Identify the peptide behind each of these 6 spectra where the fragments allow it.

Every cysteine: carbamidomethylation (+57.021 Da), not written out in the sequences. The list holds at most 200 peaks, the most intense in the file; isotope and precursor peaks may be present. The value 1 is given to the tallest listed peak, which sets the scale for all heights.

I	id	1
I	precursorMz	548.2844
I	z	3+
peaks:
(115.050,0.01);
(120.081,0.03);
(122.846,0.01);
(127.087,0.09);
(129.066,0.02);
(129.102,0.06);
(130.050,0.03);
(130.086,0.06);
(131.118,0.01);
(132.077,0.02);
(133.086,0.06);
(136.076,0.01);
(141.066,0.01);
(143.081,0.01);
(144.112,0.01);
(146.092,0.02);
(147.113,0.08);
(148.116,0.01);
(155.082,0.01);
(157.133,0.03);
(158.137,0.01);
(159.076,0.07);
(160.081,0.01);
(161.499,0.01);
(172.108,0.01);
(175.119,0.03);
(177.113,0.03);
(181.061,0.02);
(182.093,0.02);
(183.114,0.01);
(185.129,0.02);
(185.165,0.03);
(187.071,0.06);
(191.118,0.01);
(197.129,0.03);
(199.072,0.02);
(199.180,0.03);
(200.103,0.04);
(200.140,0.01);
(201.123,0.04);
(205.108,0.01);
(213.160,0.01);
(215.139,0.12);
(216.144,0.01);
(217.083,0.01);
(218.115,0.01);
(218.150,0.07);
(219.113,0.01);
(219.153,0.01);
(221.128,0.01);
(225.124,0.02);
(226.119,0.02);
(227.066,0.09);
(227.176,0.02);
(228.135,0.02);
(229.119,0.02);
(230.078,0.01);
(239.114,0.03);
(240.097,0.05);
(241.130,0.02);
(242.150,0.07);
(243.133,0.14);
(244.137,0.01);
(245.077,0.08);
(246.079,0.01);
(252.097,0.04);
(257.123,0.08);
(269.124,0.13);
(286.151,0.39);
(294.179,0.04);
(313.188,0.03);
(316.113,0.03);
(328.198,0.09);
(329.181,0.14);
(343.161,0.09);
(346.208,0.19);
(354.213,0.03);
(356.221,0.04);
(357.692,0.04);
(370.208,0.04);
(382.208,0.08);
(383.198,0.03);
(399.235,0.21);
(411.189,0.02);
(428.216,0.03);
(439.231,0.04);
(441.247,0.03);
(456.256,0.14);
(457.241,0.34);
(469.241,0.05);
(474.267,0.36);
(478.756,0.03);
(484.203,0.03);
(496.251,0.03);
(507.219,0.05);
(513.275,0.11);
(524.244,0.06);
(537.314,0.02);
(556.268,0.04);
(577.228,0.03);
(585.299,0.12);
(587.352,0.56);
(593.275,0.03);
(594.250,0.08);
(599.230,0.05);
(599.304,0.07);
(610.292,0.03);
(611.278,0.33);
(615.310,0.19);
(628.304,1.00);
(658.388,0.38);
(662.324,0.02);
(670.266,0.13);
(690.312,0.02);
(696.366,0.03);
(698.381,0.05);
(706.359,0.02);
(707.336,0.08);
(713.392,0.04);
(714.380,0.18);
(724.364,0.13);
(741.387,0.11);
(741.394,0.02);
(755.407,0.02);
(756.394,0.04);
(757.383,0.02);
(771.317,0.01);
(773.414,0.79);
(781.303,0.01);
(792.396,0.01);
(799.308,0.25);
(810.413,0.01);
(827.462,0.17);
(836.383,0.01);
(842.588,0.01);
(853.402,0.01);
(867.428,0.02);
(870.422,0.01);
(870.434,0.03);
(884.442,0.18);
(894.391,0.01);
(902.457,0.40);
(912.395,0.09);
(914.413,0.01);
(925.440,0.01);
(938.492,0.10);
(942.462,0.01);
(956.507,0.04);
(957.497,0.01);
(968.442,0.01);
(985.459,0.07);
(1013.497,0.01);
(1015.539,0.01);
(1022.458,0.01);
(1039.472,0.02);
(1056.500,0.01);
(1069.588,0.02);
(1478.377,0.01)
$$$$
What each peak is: [(147.113, "y1"), (218.150, "y2"), (346.208, "y3"), (474.267, "y4"), (587.352, "y5"), (294.179, "y5++"), (658.388, "y6"), (773.414, "y7"), (902.457, "y8"), (1015.539, "y9"), (286.151, "b2"), (399.235, "b3"), (513.275, "b4"), (628.304, "b5"), (741.387, "b6"), (870.434, "b7"), (985.459, "b8"), (1056.500, "b9"), (129.102, "y1-H2O"), (130.086, "y1-NH3"), (200.140, "y2-H2O"), (201.123, "y2-NH3"), (328.198, "y3-H2O"), (329.181, "y3-NH3"), (456.256, "y4-H2O"), (457.241, "y4-NH3"), (755.407, "y7-H2O"), (756.394, "y7-NH3"), (884.442, "y8-H2O"), (269.124, "b2-NH3"), (382.208, "b3-NH3"), (191.118, "b3-H2O++"), (496.251, "b4-NH3"), (610.292, "b5-H2O"), (611.278, "b5-NH3"), (724.364, "b6-NH3"), (853.402, "b7-NH3"), (1039.472, "b9-NH3"), (713.392, "a6"), (157.133, "internal AL-CO"), (159.076, "internal DA-CO"), (172.108, "internal QA-CO"), (185.129, "internal AL"), (187.071, "internal DA"), (200.103, "internal QA"), (215.139, "internal LE-CO"), (217.083, "internal ED-CO"), (225.124, "internal LE-H2O"), (227.066, "internal ED-H2O"), (228.135, "internal LN"), (229.119, "internal DL"), (230.078, "internal ND"), (242.150, "internal LQ"), (243.133, "internal LE"), (245.077, "internal ED"), (257.123, "internal QQ"), (313.188, "internal ALQ"), (316.113, "internal EDA"), (343.161, "internal LND"), (370.208, "internal LQQ"), (428.216, "internal DALQ"), (441.247, "internal ALQQ"), (148.116, "y1 isotope"), (158.137, "internal AL-CO isotope"), (160.081, "internal DA-CO isotope"), (216.144, "internal LE-CO isotope"), (219.153, "y2 isotope"), (244.137, "internal LE isotope"), (246.079, "internal ED isotope")]
Potential peptides: {"NK(carb)LNDLEDALQQAK": 0.75, "(carb)-NKLNDLEDALQQAK": 0.10}

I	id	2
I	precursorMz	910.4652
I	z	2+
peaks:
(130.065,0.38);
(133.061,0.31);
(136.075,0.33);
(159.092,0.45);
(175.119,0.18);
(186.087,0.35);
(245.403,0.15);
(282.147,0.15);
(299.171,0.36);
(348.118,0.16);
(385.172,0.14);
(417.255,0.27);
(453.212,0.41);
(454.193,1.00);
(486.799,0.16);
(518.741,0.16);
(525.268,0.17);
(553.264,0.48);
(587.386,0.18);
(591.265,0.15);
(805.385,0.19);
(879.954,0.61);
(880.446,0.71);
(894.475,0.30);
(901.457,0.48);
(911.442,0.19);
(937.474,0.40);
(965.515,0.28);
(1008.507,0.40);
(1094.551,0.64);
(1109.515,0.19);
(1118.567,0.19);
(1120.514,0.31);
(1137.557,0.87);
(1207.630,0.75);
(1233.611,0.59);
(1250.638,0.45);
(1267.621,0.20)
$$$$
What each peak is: [(175.119, "y1"), (417.255, "y3"), (937.474, "y7"), (1008.507, "y8"), (1137.557, "y9"), (1250.638, "y10"), (186.087, "b2"), (299.171, "b3"), (1120.514, "y9-NH3"), (1233.611, "y10-NH3"), (282.147, "b3-NH3"), (453.212, "b5-H2O"), (454.193, "b5-NH3"), (553.264, "b6-NH3"), (901.457, "precursor-H2O++"), (136.075, "imm. Y")]
Potential peptides: {"QGLGDVIEAYEEVAK(carb)R": 0.90}

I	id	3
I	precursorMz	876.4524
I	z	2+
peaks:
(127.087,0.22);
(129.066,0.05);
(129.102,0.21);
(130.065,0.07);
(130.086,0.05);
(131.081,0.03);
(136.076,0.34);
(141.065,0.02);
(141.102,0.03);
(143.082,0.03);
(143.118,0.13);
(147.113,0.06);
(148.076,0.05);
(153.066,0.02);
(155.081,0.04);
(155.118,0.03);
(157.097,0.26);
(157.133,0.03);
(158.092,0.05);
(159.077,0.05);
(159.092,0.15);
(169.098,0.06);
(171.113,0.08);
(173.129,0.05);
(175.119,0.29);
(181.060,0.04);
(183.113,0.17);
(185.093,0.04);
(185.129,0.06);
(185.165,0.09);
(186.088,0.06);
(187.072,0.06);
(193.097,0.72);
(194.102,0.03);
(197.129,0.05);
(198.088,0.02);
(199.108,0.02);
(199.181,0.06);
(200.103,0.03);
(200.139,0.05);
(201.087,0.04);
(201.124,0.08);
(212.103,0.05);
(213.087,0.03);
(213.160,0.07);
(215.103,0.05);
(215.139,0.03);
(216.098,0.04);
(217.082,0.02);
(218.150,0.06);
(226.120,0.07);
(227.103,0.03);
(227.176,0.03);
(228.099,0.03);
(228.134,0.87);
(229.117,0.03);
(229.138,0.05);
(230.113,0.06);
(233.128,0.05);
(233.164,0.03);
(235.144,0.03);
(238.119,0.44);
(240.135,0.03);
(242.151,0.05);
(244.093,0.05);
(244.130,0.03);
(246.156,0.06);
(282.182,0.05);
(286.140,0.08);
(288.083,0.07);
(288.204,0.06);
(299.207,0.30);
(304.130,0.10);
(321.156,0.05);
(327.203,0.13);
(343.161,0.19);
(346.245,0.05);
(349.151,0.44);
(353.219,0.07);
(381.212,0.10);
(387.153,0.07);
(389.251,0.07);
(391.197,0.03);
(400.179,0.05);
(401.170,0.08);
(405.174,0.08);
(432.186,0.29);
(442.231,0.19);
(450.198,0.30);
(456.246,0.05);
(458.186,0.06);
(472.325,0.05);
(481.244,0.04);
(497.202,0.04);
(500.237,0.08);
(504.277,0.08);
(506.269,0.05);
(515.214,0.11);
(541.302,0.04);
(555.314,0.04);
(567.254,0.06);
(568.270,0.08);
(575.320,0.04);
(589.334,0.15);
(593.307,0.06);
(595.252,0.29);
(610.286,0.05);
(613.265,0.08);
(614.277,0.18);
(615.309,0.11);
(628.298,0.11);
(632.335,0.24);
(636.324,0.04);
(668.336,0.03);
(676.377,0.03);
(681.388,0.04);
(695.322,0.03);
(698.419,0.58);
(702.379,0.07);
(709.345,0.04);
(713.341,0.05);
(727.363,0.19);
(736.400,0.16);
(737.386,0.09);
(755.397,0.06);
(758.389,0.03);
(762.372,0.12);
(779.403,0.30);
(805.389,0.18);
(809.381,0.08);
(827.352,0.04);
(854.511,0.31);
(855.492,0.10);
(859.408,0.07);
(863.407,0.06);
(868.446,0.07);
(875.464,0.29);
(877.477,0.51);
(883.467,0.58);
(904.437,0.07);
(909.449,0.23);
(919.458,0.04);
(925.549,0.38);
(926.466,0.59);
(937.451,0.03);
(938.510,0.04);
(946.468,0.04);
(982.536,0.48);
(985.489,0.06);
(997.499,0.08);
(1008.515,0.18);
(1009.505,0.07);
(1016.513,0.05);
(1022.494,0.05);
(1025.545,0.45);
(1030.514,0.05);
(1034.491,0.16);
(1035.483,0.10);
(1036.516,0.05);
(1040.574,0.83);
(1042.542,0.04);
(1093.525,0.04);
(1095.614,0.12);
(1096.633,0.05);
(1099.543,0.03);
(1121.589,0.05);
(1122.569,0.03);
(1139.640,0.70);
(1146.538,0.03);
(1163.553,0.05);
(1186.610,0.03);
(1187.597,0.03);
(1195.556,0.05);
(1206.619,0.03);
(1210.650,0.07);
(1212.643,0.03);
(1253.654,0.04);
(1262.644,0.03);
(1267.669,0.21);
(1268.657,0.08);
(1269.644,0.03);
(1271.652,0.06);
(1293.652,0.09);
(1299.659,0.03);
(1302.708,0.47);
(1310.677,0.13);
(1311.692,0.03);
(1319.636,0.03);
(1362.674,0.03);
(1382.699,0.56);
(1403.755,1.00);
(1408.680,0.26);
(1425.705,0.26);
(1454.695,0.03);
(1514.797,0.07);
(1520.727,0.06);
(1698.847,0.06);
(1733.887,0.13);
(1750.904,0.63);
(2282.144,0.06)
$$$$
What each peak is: [(147.113, "y1"), (218.150, "y2"), (389.251, "y3"), (504.277, "y4"), (575.320, "y5"), (632.335, "y6"), (779.403, "y7"), (926.466, "y8"), (1025.545, "y9"), (1253.654, "y11"), (1310.677, "y12"), (1425.705, "y13"), (157.097, "b2"), (228.134, "b3"), (327.203, "b4"), (442.231, "b5"), (614.277, "b7"), (727.363, "b8"), (130.086, "y1-NH3"), (201.124, "y2-NH3"), (615.309, "y6-NH3"), (762.372, "y7-NH3"), (909.449, "y8-NH3"), (1008.515, "y9-NH3"), (1121.589, "y10-NH3"), (1293.652, "y12-NH3"), (1408.680, "y13-NH3"), (481.244, "b6-H2O"), (709.345, "b8-H2O"), (129.102, "a2"), (200.139, "a3"), (299.207, "a4"), (244.093, "internal GAD"), (286.140, "internal AVD"), (288.083, "internal DGD"), (343.161, "internal GAVD"), (387.153, "internal VDGD"), (401.170, "internal DGDI"), (229.138, "b3 isotope")]
Potential peptides: {"VGAVDGDIVFFGADK(carb)AK": 0.90}

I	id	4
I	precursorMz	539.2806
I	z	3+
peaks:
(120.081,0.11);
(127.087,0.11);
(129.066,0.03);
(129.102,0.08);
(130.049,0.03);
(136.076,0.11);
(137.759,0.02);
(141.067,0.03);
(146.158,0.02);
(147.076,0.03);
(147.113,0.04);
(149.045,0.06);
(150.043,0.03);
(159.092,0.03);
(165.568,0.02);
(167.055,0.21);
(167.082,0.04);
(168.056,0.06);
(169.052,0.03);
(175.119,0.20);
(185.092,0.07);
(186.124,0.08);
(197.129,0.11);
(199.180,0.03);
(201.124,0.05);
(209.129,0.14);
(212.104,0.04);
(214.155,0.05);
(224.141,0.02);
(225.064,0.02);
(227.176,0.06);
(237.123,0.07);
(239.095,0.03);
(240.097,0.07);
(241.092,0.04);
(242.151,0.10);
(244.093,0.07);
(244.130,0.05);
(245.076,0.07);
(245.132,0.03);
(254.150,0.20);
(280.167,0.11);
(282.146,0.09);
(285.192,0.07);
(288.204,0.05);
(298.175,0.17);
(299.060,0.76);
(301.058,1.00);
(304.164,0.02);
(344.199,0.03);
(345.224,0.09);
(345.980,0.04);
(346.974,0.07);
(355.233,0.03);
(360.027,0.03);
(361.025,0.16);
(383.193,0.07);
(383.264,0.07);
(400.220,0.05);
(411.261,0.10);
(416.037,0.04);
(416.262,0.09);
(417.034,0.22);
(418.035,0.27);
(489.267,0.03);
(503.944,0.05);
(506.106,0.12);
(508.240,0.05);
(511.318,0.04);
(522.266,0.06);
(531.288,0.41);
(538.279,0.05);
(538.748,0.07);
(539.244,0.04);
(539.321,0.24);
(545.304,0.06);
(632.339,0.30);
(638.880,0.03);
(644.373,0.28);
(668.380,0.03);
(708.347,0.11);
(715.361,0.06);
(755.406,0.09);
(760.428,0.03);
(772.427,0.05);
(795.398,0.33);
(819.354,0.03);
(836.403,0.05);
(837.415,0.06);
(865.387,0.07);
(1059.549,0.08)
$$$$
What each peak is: [(175.119, "y1"), (288.204, "y2"), (416.262, "y3"), (531.288, "y4"), (644.373, "y5"), (772.427, "y6"), (285.192, "b2"), (400.220, "b3"), (715.361, "b6"), (755.406, "y6-NH3"), (383.193, "b3-NH3")]
Potential peptides: {"IK(carb)DLSDEQIDQLR": 0.75, "(carb)-IKDLSDEQIDQLR": 0.15}

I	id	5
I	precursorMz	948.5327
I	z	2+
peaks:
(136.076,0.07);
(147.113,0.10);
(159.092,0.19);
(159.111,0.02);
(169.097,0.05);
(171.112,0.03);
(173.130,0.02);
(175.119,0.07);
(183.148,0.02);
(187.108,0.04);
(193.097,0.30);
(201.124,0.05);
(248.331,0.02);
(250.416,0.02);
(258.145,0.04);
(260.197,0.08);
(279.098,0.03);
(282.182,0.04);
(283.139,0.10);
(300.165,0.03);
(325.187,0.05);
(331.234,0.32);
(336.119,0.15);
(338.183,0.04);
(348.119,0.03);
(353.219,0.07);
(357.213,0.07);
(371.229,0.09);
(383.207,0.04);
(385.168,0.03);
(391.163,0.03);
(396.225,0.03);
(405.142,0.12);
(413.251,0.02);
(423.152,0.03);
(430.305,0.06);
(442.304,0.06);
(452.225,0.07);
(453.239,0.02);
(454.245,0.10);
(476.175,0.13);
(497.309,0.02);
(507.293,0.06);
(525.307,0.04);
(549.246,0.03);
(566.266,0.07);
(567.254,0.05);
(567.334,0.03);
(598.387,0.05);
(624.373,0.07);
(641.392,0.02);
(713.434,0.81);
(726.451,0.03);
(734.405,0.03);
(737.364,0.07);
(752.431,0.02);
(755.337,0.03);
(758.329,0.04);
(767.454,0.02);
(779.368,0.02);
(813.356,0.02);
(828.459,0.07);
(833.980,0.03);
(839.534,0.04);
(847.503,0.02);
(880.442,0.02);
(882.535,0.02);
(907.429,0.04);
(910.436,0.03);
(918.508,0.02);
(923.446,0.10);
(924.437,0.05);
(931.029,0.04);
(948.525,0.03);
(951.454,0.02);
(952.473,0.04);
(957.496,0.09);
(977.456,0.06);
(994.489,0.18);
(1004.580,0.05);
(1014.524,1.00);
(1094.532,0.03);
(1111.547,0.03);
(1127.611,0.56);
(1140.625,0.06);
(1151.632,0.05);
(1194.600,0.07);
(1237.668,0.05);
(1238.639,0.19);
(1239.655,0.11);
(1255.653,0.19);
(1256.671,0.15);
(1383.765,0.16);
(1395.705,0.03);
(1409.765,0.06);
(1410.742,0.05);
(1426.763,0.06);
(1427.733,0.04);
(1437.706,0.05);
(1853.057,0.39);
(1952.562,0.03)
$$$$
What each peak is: [(147.113, "y1"), (260.197, "y2"), (331.234, "y3"), (430.305, "y4"), (713.434, "y6"), (828.459, "y7"), (957.496, "y8"), (1014.524, "y9"), (1127.611, "y10"), (1255.653, "y11"), (1426.763, "y12"), (187.108, "b2"), (357.213, "b4"), (641.392, "b6"), (882.535, "b8"), (1237.668, "y11-H2O"), (1238.639, "y11-NH3"), (169.097, "b2-H2O"), (282.182, "b3-H2O"), (624.373, "b6-NH3"), (752.431, "b7-NH3"), (159.111, "a2"), (171.112, "internal LG"), (173.130, "internal SL-CO"), (201.124, "internal SL"), (258.145, "internal SLG"), (300.165, "internal K(carb)Q"), (371.229, "internal SLGL"), (383.207, "internal PWV"), (413.251, "internal LK(carb)Q"), (454.245, "internal PWVA"), (159.092, "imm. W")]
Potential peptides: {"VSLGLK(carb)QLGEDPWVAIK": 0.90}

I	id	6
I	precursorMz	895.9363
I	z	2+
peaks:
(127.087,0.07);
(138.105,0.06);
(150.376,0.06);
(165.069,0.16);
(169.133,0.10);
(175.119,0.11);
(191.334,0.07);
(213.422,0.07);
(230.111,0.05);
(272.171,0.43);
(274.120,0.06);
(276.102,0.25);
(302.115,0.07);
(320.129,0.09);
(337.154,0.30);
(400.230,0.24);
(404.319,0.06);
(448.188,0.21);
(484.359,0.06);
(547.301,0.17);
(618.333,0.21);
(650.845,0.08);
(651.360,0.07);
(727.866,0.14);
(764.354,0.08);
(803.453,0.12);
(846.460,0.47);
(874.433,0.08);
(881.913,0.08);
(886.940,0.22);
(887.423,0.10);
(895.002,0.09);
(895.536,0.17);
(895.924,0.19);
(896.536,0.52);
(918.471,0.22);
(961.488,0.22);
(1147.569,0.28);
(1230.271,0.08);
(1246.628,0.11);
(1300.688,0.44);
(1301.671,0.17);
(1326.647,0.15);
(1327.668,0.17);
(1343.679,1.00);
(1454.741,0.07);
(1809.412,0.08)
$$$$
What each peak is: [(175.119, "y1"), (272.171, "y2"), (400.230, "y3"), (547.301, "y4"), (618.333, "y5"), (846.460, "y7"), (961.488, "y8"), (1147.569, "y9"), (1246.628, "y10"), (1343.679, "y11"), (320.129, "b3"), (448.188, "b4"), (1326.647, "y11-NH3"), (1454.741, "y12-NH3"), (727.866, "y12-NH3++"), (302.115, "b3-H2O"), (886.940, "precursor-H2O++"), (887.423, "precursor-NH3++"), (276.102, "internal M(ox)Q")]
Potential peptides: {"ATM(ox)QPVWDGK(carb)AFQPR": 0.90}

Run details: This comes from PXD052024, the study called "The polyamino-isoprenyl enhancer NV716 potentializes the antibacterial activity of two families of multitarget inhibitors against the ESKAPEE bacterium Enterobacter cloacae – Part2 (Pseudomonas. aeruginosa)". Sample origin: Pseudomonas aeruginosa BWHPSA046. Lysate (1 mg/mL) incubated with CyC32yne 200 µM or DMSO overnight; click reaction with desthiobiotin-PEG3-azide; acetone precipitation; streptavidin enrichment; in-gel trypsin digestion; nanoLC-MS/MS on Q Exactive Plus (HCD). The protein sample was treated with trypsin for digestion. These spectra were measured on Q Exactive Plus. Fragments with a clear isotope pattern were recalculated as singly charged ions.